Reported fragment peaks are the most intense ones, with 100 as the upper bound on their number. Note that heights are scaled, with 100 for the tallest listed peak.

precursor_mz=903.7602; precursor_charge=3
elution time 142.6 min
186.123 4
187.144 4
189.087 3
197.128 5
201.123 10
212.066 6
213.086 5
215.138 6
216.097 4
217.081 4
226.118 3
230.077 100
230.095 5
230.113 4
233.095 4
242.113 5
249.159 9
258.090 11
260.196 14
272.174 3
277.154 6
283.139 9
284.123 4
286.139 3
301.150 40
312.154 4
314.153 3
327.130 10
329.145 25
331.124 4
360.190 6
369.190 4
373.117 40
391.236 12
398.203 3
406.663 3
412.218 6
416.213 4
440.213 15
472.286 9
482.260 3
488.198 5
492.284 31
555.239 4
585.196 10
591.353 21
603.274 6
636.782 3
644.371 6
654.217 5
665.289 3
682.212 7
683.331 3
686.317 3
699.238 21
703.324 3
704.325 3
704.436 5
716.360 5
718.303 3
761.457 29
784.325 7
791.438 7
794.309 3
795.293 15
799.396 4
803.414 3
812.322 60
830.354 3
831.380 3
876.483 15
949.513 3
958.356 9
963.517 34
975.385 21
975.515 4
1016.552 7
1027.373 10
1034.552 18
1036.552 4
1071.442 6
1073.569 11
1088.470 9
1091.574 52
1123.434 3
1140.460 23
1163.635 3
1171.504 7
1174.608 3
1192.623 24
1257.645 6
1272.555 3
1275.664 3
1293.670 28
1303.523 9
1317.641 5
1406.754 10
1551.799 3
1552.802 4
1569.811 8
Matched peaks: 187.144 int(LT-CO) | 197.128 int(VP) | 201.123 int(VT) | 212.066 b3-H2O | 213.086 int(DP) | 215.138 int(LT) | 216.097 int(GAS) | 230.077 b3 | 230.095 int(PC[Carbamidomethyl]-CO) | 230.113 int(TGA) | 233.095 int(TM) | 249.159 int(IY-CO) | 258.090 int(PC[Carbamidomethyl]) | 260.196 y2 | 277.154 int(IY) | 286.139 int(DGI) | 301.150 a4 | 327.130 int(PDN) | 329.145 b4 | 331.124 int(GASD) | 373.117 int(PC[Carbamidomethyl]D) | 391.236 y3 | 440.213 int(PDNI) | 482.260 y9(2+) | 492.284 y4 | 585.196 int(PC[Carbamidomethyl]DPD) | 591.353 y5 | 603.274 int(PDNIY) | 699.238 int(PC[Carbamidomethyl]DPDN) | 704.436 y6 | 716.360 int(PDNIYL) | 761.457 y7 | 876.483 y8 | 963.517 y9 | 1016.552 y10-H2O | 1027.373 b10 | 1034.552 y10 | 1073.569 y11-H2O | 1091.574 y11 | 1123.434 b11-NH3 | 1140.460 b11 | 1174.608 y12-H2O | 1192.623 y12 | 1275.664 y13-H2O | 1293.670 y13 | 1303.523 b12 | 1406.754 y14 | 1551.799 y15-H2O | 1552.802 y15-NH3 | 1569.811 y15
Proposed sequence: DGGVPC[Carbamidomethyl]DPDNIYLTTGASDGIVTMLK
Match confidence: 0.99
Mods: carbamidomethylation on C6
Mass error: -3.2 ppm
Matched intensity: 70%
Cleavages seen: 17 of 25
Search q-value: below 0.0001
From protein: alanine transaminase (gpt, A0A8C4HGV0)
Observed mass: 2708.259 Da
Residues whose order the peaks leave open: D1-G3, P5-N10, L25-K26

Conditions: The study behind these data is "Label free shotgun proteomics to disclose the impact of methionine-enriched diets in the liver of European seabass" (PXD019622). The sample material stems from Dicentrarchus labrax. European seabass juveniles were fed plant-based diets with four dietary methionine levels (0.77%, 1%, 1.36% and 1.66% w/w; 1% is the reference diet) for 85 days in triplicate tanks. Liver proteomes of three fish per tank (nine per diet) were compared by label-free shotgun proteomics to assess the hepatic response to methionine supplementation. The sample: material: liver; time: 85 days of feeding. Digestion of the proteins employed trypsin. What were the spectra measured on? Q Exactive.